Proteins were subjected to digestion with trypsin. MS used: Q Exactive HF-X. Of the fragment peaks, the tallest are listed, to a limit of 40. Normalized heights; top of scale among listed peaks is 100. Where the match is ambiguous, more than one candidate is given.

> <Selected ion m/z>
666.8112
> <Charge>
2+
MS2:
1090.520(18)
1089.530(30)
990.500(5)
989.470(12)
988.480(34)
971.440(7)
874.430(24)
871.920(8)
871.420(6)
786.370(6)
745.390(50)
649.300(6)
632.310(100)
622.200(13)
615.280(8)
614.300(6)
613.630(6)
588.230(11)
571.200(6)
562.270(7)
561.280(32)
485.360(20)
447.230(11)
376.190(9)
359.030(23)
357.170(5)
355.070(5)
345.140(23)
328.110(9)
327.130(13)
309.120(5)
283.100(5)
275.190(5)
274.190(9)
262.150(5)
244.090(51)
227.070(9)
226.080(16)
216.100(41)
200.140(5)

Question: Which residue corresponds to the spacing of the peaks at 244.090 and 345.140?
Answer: The separation is 101.050, consistent with threonine (T) at residue mass 101.048.

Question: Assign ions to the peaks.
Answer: 262.15: y2 +SR, 376.19: y3 +N, 447.23: y4 +A, 561.28: y5 +N, 632.31: y6 +A, 745.39: y7 +I, 874.43: y8 +E, 988.48: y9 +N, 1089.53: y10 +T, 244.09: b2 +NE, 345.14: b3 +T, 588.23: b5 +NE, 614.30: y6-H2O, 615.28: y6-NH3, 971.44: y9-NH3, 226.08: b2-H2O, 227.07: b2-NH3, 327.13: b3-H2O, 328.11: b3-NH3, 571.20: b5-NH3, 216.10: a2

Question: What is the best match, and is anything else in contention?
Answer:
1) NETNEIANANSR (prob. 99%)

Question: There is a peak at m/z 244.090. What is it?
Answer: The peak at m/z 244.090 belongs to b2, i.e. the first 2 residues (NE), charge 1+.